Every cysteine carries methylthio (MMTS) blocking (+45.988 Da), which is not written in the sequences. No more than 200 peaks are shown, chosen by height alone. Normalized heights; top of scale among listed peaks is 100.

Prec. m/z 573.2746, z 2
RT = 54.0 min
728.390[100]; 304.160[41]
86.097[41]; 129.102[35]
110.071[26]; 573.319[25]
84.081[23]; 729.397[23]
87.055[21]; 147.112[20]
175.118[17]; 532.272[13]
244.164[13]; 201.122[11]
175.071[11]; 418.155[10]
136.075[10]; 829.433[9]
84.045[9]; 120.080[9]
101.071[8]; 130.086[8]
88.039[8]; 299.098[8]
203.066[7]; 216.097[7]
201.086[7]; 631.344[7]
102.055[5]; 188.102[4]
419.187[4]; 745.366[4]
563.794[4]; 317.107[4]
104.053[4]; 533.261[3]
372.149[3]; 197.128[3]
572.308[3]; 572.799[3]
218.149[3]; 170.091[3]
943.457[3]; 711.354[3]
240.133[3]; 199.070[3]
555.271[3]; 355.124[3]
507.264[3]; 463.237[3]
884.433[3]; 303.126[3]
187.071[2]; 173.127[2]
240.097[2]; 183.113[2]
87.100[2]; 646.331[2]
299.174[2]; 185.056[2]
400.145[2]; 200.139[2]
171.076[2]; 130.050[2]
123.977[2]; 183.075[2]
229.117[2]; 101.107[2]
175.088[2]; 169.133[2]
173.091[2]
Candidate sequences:
1. DSNTPVLDER (confidence 0.99)
Elemental formula: C46H76N14O20 | Calculated mass: 1144.5360 Da | Matched intensity: 58% | Backbone bonds with an ion: 8 of 9 | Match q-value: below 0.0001 | Protein: Nucleoporin NUP170 (NUP170, P38181) | Location: 115-124 | Neutral mass: 1144.535 Da | Residues the ladder does not order: D1-S2
Labelled peaks: 175.118: y1 +R, 304.160: y2 +E, 419.187: y3 +D, 532.272: y4 +L, 631.344: y5 +V, 728.390: y6 +P, 829.433: y7 +T, 203.066: b2 +DS, 317.107: b3 +N, 418.155: b4 +T, 463.237: y8-H2O++, 185.056: b2-H2O, 299.098: b3-H2O, 400.145: b4-H2O, 88.039: a1, 175.071: a2, 169.133: PV-CO internal, 188.102: NT-CO internal, 197.128: PV internal, 201.122: LD-CO internal, 216.097: NT internal, 229.117: LD internal, 84.045: immonium E-H2O, 86.097: immonium L/I, 87.055: immonium N, 102.055: immonium E, 87.100: immonium L/I isotope, 729.397: y6 isotope

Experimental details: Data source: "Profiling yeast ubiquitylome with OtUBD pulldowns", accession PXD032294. The sample derives from Saccharomyces cerevisiae. Enzymatic digestion was performed using trypsin. Measurements were performed with Q Exactive as the instrument.